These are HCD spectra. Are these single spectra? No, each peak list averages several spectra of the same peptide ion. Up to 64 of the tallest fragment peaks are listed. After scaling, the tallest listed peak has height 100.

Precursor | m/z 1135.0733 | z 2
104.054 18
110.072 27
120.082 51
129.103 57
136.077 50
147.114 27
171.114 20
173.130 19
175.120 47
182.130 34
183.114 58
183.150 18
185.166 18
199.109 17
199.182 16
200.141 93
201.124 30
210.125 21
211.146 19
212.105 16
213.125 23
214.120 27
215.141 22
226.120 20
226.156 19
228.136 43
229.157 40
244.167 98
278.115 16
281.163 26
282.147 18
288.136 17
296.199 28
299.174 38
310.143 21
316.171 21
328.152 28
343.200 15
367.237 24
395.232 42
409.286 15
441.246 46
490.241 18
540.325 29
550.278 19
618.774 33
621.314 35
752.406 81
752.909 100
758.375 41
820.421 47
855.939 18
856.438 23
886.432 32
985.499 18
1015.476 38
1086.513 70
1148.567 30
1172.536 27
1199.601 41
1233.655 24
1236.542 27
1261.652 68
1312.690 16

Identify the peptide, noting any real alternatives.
{"QVALM(ox)APTELLAEQHANNFR": "99%"}

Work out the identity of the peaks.
175.120,y1 +R
550.278,y4 +NNF
621.314,y5 +A
758.375,y6 +H
886.432,y7 +Q
1015.476,y8 +E
1086.513,y9 +A
1199.601,y10 +L
1312.690,y11 +L
820.421,y14 2+ +PTE
855.939,y15 2+ +A
228.136,b2 +QV
299.174,b3 +A
210.125,b2-H2O
281.163,b3-H2O
282.147,b3-NH3
395.232,b4-NH3
200.141,a2
310.143,int(PTE-H2O)
328.152,int(PTE)
104.054,immonium M
110.072,immonium H
120.082,immonium F
856.438,y15 2+ isotope

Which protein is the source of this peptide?
ATP-dependent DNA helicase RecG (recG, P24230), residues 319 to 338.